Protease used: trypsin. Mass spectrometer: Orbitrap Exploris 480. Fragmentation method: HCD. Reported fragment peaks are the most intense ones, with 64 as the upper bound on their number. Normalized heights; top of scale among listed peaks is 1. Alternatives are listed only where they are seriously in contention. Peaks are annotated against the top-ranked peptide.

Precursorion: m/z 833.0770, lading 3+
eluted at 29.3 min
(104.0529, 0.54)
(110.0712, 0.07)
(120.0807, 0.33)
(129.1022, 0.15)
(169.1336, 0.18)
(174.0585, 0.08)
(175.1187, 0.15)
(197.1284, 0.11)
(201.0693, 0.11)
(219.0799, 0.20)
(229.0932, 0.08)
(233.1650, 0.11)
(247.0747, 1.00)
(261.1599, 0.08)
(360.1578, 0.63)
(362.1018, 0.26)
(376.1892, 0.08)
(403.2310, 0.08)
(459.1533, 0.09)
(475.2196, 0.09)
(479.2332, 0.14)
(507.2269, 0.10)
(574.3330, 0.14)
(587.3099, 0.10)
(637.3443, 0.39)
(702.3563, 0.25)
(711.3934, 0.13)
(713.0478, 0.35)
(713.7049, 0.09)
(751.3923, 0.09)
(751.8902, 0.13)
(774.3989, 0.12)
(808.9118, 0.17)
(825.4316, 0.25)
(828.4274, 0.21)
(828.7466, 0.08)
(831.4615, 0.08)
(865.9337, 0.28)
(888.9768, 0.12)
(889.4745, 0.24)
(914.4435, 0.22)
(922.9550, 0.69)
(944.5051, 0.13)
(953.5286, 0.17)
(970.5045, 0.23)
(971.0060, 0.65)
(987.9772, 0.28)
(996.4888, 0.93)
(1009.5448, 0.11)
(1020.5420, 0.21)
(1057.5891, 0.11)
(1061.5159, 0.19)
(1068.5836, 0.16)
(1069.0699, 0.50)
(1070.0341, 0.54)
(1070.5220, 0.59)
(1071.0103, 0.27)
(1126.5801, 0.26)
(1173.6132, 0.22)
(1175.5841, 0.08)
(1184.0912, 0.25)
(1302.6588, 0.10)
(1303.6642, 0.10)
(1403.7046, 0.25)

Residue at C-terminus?
K (lysine).

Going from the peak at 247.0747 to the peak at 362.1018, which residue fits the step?
Gap: 115.0271 | Match: aspartate (D) | Residue mass: 115.0269

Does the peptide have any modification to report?
No reportable modification.

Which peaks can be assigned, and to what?
403.2310 = y4, 637.3443 = y6, 774.3989 = y7, 944.5051 = y9, 1057.5891 = y10, 831.4615 = y15++, 888.9768 = y16++, 970.5045 = y17++, 247.0747 = b2, 362.1018 = b3, 459.1533 = b4, 129.1022 = y1-H2O, 219.0799 = a2, 475.2196 = DPVY internal, 104.0529 = imm(M), 110.0712 = imm(H), 889.4745 = y16++ isotope

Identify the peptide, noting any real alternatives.
* MDDPVYDYELAKLAVHPHAQGK: 0.99

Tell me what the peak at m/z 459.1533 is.
m/z 459.1533 is labelled b4, which refers to the first 4 residues (MDDP), charge 1+.

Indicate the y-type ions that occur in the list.
y4, y6, y7, y9, y10, y15, y16 and y17.